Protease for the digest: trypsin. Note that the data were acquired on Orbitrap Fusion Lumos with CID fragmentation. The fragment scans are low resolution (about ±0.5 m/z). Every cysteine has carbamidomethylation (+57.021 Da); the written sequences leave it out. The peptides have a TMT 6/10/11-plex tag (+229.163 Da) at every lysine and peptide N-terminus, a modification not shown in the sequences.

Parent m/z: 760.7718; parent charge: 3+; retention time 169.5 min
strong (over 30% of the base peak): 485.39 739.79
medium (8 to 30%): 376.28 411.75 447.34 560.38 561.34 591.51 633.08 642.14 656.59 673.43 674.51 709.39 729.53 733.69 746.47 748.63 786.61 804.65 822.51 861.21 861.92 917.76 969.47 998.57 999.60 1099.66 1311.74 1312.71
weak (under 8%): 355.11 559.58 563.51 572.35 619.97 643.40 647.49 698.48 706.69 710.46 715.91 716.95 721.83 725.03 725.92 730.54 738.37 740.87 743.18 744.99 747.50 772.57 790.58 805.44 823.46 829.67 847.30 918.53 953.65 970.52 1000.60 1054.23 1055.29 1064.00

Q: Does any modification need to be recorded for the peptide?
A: Yes (oxidation on M6).

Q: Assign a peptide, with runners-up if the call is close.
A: TQIHIM(ox)PDTPDIILAK
Est. probability: 0.99

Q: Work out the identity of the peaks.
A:
m/z 376.28: y(1)
m/z 411.75: b(5)(2+)
m/z 447.34: y(2)
m/z 485.39: b(6)(2+)
m/z 560.38: y(3)
m/z 561.34: y(3) isotope
m/z 572.35: b(3)
m/z 591.51: b(8)(2+)
m/z 642.14: b(9)(2+)
m/z 647.49: y(10)-H2O(2+)
m/z 656.59: y(10)(2+)
m/z 673.43: y(4)
m/z 674.51: y(4) isotope
m/z 709.39: b(4)
m/z 739.79: b(11)-NH3(2+)
m/z 786.61: y(5) or y(12)(2+)
m/z 804.65: b(12)(2+)
m/z 822.51: b(5)
m/z 861.21: b(13)(2+)
m/z 917.76: b(14)(2+)
m/z 969.47: b(6)
m/z 970.52: b(6) isotope
m/z 998.57: y(7)
m/z 999.60: y(7) isotope
m/z 1099.66: y(8)
m/z 1311.74: y(10)
m/z 1312.71: y(10) isotope

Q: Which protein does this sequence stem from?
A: Nebulin (Neb, A0A571BF58), residues 2484 to 2499.